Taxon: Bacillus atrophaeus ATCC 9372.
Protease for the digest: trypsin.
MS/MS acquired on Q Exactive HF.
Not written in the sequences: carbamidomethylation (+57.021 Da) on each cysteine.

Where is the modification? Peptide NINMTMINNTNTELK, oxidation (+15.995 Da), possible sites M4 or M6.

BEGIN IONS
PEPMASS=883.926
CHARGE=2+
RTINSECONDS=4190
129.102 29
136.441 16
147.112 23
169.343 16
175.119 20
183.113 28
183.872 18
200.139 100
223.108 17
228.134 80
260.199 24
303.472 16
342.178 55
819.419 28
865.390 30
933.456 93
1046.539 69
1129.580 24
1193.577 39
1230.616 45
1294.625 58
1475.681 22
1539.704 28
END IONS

Site: M6. Peptide: NINMTM[Oxidation]INNTNTELK. M6 fits y10 at 1193.577 and y11 at 1294.625; the alternative, M4, fails to.

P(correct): 99%
Fragment ions: a2 at 200.14; y8 at 933.46; b2 at 228.13; y9 at 1046.54; y11 at 1294.63; b3 at 342.18; y10 at 1193.58; y1-H2O at 129.10; y7 at 819.42; y13 at 1539.70; y2 at 260.20; y10-CH4SO at 1129.58; y1 at 147.11